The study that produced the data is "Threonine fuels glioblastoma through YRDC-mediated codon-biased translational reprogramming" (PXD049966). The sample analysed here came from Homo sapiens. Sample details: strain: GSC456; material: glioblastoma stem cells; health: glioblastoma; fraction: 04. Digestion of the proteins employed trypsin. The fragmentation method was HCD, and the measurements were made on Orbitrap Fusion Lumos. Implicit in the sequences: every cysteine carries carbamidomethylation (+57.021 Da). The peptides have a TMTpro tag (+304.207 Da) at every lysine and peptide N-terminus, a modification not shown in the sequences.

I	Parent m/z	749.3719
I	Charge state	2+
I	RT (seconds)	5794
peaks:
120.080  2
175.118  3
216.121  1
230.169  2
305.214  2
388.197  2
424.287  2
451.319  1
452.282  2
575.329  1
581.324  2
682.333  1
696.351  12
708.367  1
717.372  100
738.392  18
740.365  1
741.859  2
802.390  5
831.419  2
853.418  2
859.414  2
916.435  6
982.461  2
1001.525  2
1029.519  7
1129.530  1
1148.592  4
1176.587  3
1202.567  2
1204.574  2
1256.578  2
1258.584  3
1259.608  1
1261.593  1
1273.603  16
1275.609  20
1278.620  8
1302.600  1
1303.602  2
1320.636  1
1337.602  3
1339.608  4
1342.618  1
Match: FEDYGLFM(ox)R - near certain, 99%
Mods: oxidation on M8
Calculated mass: 1496.7294 Da
Matched intensity: 69%
Backbone bonds with an ion: 8 of 8
Taxon: Homo sapiens
Neutral mass: 1496.729 Da
Specificity: one end was not made by the enzyme
Ion assignments: {"175.118": "y1", "802.390": "y6", "452.282": "b1", "581.324": "b2", "696.351": "b3", "859.414": "b4", "916.435": "b5", "1029.519": "b6", "1176.587": "b7", "575.329": "y5-CH4SO", "738.392": "y6-CH4SO", "853.418": "y7-CH4SO", "982.461": "y8-CH4SO", "424.287": "a1", "831.419": "a4", "1001.525": "a6", "1148.592": "a7", "717.372": "prec-CH4SO++", "740.365": "prec-H2O++", "120.080": "Imm-F", "305.214": "intact tag"}